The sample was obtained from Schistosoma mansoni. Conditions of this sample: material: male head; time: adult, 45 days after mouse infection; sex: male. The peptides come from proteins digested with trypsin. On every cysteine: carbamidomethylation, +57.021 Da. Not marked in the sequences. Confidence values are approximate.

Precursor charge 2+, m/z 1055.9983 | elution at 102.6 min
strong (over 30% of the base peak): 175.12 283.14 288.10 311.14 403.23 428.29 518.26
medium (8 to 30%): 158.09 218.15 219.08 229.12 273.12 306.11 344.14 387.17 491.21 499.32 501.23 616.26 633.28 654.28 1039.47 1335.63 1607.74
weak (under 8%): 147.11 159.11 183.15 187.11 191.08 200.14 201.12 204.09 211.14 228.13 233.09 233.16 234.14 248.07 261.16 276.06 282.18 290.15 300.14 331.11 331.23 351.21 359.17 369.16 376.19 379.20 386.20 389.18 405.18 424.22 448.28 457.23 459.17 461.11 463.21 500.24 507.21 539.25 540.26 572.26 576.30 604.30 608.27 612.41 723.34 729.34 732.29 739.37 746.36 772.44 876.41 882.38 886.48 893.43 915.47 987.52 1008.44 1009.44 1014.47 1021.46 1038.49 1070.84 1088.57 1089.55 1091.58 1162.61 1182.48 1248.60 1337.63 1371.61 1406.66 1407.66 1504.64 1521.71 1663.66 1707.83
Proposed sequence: SMSVVSNASCTTNCLAPLAK
Match confidence: almost certain
Share of listed intensity explained: 28%; Order not fixed by the main ion series: S1-M2, S6-N7
Matched peaks: 147.11 [y1] | 191.08 [a2] | 200.14 [y2-H2O] | 201.12 [y2-NH3] | 218.15 [y2] | 219.08 [b2] | 273.12 [int(SNA)] | 282.18 [int(LAP)] | 288.10 [b3-H2O] | 306.11 [b3] | 331.23 [y3] | 387.17 [b4-H2O] | 405.18 [b4] | 428.29 [y4] | 499.32 [y5] | 612.41 [y6] | 772.44 [y7] | 886.48 [y8] | 987.52 [y9] | 1088.57 [y10] | 1248.60 [y11] | 1335.63 [y12] | 1406.66 [y13] | 1607.74 [y15]